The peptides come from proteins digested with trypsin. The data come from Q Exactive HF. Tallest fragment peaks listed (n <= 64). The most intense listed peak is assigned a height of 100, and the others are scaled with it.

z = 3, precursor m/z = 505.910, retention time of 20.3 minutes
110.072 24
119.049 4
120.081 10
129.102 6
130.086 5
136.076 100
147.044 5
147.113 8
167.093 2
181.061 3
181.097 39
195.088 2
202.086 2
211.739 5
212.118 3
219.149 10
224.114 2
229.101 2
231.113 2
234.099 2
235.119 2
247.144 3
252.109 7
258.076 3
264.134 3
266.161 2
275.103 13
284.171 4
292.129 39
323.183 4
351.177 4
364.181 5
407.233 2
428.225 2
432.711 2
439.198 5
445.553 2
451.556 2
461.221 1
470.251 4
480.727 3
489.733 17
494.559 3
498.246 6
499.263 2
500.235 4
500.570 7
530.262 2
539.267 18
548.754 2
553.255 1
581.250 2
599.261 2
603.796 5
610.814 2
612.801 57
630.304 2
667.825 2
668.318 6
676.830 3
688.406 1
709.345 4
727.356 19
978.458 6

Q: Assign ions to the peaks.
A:
147.113	y1
284.171	y2
428.225	y4
499.263	y5
630.304	y6
727.356	y7
364.181	y7²⁺
432.711	y8²⁺
461.221	y9²⁺
978.458	y10
489.733	y10²⁺
539.267	y11²⁺
612.801	y12²⁺
676.830	y13²⁺
451.556	y13³⁺
292.129	b2
439.198	b3
129.102	y1-H2O
130.086	y1-NH3
266.161	y2-H2O
709.345	y7-H2O
480.727	y10-H2O²⁺
530.262	y11-H2O²⁺
603.796	y12-H2O²⁺
667.825	y13-H2O²⁺
668.318	y13-NH3²⁺
275.103	b2-NH3
264.134	a2
500.235	prec-NH3³⁺
167.093	int. GH-CO
195.088	int. GH
219.149	int. FV-CO
229.101	int. PM
235.119	int. HP
247.144	int. FV
252.109	int. GGH
351.177	int. VGGH
581.250	int. PMAGSH
110.072	Imm-H
120.081	Imm-F
136.076	Imm-Y
500.570	prec-NH3³⁺+i

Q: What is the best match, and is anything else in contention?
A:
- YQFVGGHPMAGSHK: confident